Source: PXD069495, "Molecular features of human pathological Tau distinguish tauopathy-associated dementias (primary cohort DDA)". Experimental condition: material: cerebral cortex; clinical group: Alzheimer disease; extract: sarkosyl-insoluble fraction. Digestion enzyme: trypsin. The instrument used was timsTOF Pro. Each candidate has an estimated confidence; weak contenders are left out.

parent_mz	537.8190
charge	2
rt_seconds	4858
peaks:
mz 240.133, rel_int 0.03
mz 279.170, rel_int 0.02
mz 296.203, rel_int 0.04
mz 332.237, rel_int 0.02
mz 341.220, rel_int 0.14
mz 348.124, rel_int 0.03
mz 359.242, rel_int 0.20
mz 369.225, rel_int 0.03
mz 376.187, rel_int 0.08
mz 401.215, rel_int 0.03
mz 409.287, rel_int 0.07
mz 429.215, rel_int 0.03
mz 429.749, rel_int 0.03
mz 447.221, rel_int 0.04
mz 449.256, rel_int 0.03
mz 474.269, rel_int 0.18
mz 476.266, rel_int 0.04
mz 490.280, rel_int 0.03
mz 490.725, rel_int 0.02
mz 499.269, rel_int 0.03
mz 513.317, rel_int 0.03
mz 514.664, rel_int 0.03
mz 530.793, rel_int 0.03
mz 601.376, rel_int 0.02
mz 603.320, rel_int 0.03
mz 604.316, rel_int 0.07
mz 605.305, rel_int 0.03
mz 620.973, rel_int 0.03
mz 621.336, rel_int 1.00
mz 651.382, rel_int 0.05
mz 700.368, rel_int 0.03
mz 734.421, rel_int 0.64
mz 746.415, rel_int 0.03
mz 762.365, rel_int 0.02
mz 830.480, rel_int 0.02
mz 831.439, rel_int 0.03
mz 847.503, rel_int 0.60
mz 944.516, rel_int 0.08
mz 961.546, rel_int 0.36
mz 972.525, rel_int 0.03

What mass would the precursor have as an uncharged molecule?
It is 1073.623 Da, since (m/z − 1.00728) × 2 gives that value.

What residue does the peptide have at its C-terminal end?
Arginine (R).

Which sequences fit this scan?
INLLFDIAR
Reliability: very high, 99%

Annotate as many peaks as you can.
359.242 y3 | 474.269 y4 | 621.336 y5 | 734.421 y6 | 847.503 y7 | 961.546 y8 | 341.220 b3 | 601.376 b5 | 603.320 y5-H2O | 604.316 y5-NH3 | 830.480 y7-NH3 | 944.516 y8-NH3 | 376.187 int. LFD

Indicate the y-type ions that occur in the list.
y3, y4, y5, y6, y7 and y8.